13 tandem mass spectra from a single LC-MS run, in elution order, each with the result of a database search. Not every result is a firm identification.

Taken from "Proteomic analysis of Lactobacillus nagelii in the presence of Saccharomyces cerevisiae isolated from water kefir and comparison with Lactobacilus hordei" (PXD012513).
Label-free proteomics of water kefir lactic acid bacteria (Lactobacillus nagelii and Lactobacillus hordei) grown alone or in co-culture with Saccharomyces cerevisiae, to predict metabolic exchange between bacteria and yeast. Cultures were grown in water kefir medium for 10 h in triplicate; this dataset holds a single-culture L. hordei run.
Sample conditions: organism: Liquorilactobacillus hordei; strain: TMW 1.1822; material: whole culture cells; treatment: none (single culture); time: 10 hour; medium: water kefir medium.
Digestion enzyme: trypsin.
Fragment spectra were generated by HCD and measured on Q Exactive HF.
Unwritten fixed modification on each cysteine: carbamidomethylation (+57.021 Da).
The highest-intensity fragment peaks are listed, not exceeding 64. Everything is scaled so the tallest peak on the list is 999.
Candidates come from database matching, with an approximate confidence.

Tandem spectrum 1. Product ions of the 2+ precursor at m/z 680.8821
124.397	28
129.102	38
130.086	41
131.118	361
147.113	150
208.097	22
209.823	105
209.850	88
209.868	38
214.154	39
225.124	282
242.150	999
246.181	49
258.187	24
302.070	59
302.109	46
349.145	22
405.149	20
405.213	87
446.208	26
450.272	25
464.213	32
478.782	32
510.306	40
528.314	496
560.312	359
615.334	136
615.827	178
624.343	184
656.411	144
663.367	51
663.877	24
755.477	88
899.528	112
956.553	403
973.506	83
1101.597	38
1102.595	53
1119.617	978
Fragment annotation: 147.113 is y1; 246.181 is y2; 528.314 is y5; 656.411 is y6; 755.477 is y7; 899.528 is y9; 450.272 is y9^2; 956.553 is y10; 478.782 is y10^2; 1119.617 is y11; 560.312 is y11^2; 624.343 is y12^2; 242.150 is b2; 405.213 is b3; 129.102 is y1-H2O; 130.086 is y1-NH3; 1101.597 is y11-H2O; 1102.595 is y11-NH3; 615.334 is y12-H2O^2; 615.827 is y12-NH3^2; 225.124 is b2-NH3; 214.154 is a2
Ranked matches:
- IQYGGSVKPANVK | near certain, 99%
Neutral mass: 1359.750 Da

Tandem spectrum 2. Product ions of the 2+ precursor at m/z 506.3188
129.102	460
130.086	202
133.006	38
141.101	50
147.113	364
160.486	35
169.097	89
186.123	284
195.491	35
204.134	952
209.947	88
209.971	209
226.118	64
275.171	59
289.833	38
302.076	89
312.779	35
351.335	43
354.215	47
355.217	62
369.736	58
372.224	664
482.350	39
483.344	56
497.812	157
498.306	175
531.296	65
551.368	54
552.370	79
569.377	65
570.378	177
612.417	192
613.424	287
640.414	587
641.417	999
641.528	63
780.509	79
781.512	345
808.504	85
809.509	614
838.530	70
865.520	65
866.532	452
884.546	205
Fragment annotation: 147.113 is y1; 204.134 is y2; 275.171 is y3; 372.224 is y4; 482.350 is b4; 569.377 is b5; 640.414 is b6; 808.504 is b8; 865.520 is b9; 129.102 is y1-H2O; 130.086 is y1-NH3; 186.123 is y2-H2O; 354.215 is y4-H2O; 551.368 is b5-H2O; 612.417 is a6; 780.509 is a8; 226.118 is internal PAG
Ranked matches:
- RVLISAPAGK | near certain, 99%
Neutral mass: 1010.623 Da

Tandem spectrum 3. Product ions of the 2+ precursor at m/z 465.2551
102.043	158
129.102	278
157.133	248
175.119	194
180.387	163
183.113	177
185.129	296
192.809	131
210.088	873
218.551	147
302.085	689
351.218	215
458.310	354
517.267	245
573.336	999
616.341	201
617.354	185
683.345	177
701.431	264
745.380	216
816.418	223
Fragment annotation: 175.119 is y1; 517.267 is y4; 616.341 is y5; 745.380 is y6; 816.418 is y7; 185.129 is b2; 157.133 is a2
Ranked matches:
- LAEVEVNR | near certain, 99%
Neutral mass: 928.496 Da

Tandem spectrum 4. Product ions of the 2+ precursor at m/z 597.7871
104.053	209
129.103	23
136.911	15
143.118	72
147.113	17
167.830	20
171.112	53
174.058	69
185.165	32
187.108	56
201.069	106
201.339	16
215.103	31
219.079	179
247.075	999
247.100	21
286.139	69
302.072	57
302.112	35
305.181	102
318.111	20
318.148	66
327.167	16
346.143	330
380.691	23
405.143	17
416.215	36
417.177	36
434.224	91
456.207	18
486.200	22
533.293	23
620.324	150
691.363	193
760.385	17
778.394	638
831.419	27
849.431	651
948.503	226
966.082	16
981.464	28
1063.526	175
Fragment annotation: 147.113 is y1; 305.181 is y3; 434.224 is y4; 533.293 is y5; 620.324 is y6; 691.363 is y7; 778.394 is y8; 849.431 is y9; 948.503 is y10; 1063.526 is y11; 247.075 is b2; 346.143 is b3; 417.177 is b4; 129.103 is y1-H2O; 416.215 is y4-H2O; 760.385 is y8-H2O; 380.691 is y8-H2O^2; 831.419 is y9-H2O; 486.200 is b5-H2O; 219.079 is a2; 318.148 is a3; 143.118 is internal VA-CO; 171.112 is internal VA; 187.108 is internal SV; 215.103 is internal DV; 286.139 is internal DVA; 104.053 is immonium M
Ranked matches:
- MDVASASVESAK | near certain, 99%
Neutral mass: 1193.560 Da

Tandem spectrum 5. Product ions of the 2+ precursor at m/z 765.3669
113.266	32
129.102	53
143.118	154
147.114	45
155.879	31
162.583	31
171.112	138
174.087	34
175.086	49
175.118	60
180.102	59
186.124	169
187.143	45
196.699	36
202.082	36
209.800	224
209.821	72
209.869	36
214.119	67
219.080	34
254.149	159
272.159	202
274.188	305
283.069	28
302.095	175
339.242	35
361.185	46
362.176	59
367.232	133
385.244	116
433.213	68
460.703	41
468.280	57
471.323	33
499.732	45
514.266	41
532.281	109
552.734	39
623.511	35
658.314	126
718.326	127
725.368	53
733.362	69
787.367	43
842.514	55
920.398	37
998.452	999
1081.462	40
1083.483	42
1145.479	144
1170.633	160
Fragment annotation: 175.118 is y1; 274.188 is y2; 658.314 is y6; 998.452 is y9; 499.732 is y9^2; 1145.479 is y10; 171.112 is b2; 272.159 is b3; 385.244 is b4; 532.281 is b5; 254.149 is b3-H2O; 367.232 is b4-H2O; 468.280 is b5-CH4SO; 514.266 is b5-H2O; 725.368 is b7-H2O; 143.118 is a2; 733.362 is p-CH4SO^2; 362.176 is internal TLM(+15.99)
Ranked matches:
- AVTLM(+15.99)PNEGPDDVR | near certain, 99%
Neutral mass: 1528.719 Da

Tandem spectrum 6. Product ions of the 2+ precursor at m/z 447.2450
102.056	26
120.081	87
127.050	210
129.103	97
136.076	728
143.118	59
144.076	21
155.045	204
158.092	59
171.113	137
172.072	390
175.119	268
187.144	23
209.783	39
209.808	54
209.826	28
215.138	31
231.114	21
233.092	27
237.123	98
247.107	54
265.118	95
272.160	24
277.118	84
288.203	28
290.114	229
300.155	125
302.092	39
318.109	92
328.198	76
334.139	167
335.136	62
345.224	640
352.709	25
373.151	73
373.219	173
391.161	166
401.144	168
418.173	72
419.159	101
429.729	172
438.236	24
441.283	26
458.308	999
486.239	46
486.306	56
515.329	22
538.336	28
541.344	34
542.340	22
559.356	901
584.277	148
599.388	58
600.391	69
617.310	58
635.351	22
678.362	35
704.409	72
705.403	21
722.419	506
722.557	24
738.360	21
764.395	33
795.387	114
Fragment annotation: 175.119 is y1; 288.203 is y2; 345.224 is y3; 458.308 is y4; 559.356 is y5; 722.419 is y6; 172.072 is b2; 335.136 is b3; 158.092 is y1-NH3; 328.198 is y3-NH3; 441.283 is y4-NH3; 541.344 is y5-H2O; 704.409 is y6-H2O; 352.709 is y6-H2O^2; 155.045 is b2-NH3; 318.109 is b3-NH3; 418.173 is b4-H2O; 419.159 is b4-NH3; 144.076 is a2; 438.236 is p-H2O^2; 143.118 is internal LG-CO; 171.113 is internal LG; 187.144 is internal TL-CO; 215.138 is internal TL; 237.123 is internal YT-CO; 247.107 is internal YT-H2O; 265.118 is internal YT; 272.160 is internal TLG; 136.076 is immonium Y
Ranked matches:
- GNYTLGIR | near certain, 99%
Neutral mass: 892.475 Da

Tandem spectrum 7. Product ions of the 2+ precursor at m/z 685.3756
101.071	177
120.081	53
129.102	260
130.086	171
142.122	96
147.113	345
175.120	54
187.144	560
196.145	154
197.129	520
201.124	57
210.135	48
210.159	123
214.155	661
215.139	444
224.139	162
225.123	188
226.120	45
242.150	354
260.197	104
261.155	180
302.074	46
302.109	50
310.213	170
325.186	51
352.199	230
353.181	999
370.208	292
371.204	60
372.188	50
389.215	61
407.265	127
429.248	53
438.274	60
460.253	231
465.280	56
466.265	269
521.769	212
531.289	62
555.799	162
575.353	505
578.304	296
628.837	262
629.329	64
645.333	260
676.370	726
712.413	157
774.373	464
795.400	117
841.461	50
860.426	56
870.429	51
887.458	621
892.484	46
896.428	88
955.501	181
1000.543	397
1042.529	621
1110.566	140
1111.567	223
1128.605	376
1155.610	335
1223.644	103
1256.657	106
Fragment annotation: 147.113 is y1; 261.155 is y2; 389.215 is y3; 460.253 is y4; 531.289 is y5; 645.333 is y6; 774.373 is y7; 887.458 is y8; 1000.543 is y9; 1128.605 is y10; 242.150 is b2; 370.208 is b3; 1223.644 is b11; 129.102 is y1-H2O; 130.086 is y1-NH3; 371.204 is y3-H2O; 372.188 is y3-NH3; 870.429 is y8-NH3; 1111.567 is y10-NH3; 555.799 is y10-H2O^2; 224.139 is b2-H2O; 225.123 is b2-NH3; 352.199 is b3-H2O; 353.181 is b3-NH3; 465.280 is b4-H2O; 466.265 is b4-NH3; 892.484 is b8-H2O; 101.071 is a1; 214.155 is a2; 676.370 is p-H2O^2
Ranked matches:
- QIQILENAAQNK | near certain, 99%
Neutral mass: 1368.737 Da

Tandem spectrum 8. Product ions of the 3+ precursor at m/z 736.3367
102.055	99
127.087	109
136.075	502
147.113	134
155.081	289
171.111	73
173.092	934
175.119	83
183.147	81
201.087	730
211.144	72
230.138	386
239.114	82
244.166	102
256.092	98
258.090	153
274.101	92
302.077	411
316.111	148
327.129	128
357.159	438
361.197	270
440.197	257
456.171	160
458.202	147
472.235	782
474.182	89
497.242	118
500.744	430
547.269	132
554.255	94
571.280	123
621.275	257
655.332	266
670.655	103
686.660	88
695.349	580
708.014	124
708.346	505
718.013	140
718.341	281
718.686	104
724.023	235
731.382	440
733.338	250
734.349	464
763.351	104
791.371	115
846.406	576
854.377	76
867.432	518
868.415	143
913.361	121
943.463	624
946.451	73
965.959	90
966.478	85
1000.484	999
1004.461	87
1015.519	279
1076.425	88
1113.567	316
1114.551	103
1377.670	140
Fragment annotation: 147.113 is y1; 1000.484 is y8; 500.744 is y8^2; 1113.567 is y9; 867.432 is y14^2; 102.055 is immonium E; 136.075 is immonium Y
Ranked matches:
- TDQELQYESLSEEMTYLK | toss-up, 60%
Neutral mass: 2205.988 Da

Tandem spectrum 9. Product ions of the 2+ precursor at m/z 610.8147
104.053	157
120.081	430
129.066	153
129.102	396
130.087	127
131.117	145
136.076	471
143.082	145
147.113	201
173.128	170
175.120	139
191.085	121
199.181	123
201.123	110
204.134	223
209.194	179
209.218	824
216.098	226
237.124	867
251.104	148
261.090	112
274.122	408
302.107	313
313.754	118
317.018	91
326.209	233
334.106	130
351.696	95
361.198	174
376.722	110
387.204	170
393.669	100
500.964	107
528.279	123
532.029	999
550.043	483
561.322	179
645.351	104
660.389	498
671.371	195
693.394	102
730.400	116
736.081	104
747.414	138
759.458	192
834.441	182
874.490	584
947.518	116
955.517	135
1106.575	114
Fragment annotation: 147.113 is y1; 561.322 is y5; 660.389 is y6; 759.458 is y7; 874.490 is y8; 129.066 is b2; 216.098 is b3; 129.102 is y1-H2O; 130.087 is y1-NH3; 104.053 is immonium M
Ranked matches:
- GASMDVVAETIK | near certain, 99%
Neutral mass: 1219.615 Da

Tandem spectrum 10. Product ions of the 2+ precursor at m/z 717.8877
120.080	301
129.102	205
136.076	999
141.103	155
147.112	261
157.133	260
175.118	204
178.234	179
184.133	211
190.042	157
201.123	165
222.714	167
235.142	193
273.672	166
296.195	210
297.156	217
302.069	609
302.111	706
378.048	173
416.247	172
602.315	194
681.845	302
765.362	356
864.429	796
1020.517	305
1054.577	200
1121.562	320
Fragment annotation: 147.112 is y1; 765.362 is y7; 864.429 is y8; 1020.517 is y10; 1121.562 is y11; 201.123 is b2; 129.102 is y1-H2O; 296.195 is b3-H2O
Ranked matches:
- LSITGVVTSEETAK | very likely, 90%
Neutral mass: 1433.761 Da

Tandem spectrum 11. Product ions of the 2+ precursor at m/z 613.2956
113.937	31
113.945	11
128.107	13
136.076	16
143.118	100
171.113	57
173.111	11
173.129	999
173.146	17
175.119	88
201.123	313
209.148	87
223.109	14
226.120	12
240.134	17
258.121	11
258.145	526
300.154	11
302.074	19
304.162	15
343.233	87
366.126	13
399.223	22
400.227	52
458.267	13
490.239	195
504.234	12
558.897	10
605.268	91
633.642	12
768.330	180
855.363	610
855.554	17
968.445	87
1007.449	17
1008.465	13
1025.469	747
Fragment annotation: 175.119 is y1; 304.162 is y2; 490.239 is y3; 605.268 is y4; 768.330 is y5; 855.363 is y6; 968.445 is y7; 1025.469 is y8; 201.123 is b2; 258.145 is b3; 1007.449 is y8-H2O; 504.234 is y8-H2O^2; 240.134 is b3-H2O; 173.129 is a2; 143.118 is internal LG-CO; 171.113 is internal LG; 136.076 is immonium Y
Ranked matches:
- SLGLSYDWER | near certain, 99%
Neutral mass: 1224.577 Da

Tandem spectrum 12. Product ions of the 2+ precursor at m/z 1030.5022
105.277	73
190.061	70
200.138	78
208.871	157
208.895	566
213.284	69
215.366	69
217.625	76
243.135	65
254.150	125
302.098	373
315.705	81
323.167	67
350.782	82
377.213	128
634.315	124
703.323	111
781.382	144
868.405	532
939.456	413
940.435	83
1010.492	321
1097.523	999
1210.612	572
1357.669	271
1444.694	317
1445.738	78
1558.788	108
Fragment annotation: 377.213 is y3; 634.315 is y5; 781.382 is y6; 868.405 is y7; 939.456 is y8; 1010.492 is y9; 1097.523 is y10; 1210.612 is y11; 1357.669 is y12; 1444.694 is y13; 703.323 is b7; 254.150 is b3-H2O; 243.135 is internal LE
Ranked matches:
- ASLETNSFLSAASFQETTR | near certain, 99%
Neutral mass: 2058.990 Da

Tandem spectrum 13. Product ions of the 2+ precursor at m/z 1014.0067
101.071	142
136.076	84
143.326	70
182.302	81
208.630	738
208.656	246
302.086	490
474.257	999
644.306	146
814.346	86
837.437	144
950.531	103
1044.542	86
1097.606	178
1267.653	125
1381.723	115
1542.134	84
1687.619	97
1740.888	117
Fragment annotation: 474.257 is y4; 837.437 is y7; 950.531 is y8; 1097.606 is y9; 1381.723 is y12; 1740.888 is y15; 814.346 is b8-NH3; 644.306 is internal PDFANV; 101.071 is immonium Q; 136.076 is immonium Y
Ranked matches:
- TGQPDFANVFISYIPTEK | very likely, 90%
Neutral mass: 2025.999 Da